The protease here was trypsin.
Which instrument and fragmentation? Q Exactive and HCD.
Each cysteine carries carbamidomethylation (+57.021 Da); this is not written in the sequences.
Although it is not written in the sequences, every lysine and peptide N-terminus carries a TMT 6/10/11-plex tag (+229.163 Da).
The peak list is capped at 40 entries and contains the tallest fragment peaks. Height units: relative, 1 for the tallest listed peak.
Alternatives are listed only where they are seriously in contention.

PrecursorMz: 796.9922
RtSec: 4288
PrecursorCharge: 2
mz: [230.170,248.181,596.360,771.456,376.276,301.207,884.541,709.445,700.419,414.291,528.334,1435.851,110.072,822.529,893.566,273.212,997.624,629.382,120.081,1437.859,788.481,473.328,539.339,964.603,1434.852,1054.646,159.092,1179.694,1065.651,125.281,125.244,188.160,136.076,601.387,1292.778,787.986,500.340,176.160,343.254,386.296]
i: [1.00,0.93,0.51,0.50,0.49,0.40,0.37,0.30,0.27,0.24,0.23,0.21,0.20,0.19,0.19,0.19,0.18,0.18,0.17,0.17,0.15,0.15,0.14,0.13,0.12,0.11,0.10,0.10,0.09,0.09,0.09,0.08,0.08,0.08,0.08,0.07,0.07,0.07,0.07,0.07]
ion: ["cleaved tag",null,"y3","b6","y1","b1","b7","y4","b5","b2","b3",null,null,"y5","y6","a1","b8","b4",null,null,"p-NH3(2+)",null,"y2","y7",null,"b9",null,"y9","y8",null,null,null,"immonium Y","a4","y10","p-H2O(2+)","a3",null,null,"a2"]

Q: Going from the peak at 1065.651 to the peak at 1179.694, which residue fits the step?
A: Gap of 114.043 observed, consistent with residue mass 114.043 for asparagine (N).

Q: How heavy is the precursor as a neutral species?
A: The expression (m/z − 1.00728) × 2 evaluates to 1591.970 Da.

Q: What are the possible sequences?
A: {"ALNTAALLGYK": "99%"}

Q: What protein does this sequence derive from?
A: Sulfurtransferase (tstd3, A0A8C5AJS3), residues 146 to 156.

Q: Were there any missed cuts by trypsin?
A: Missed sites: 0.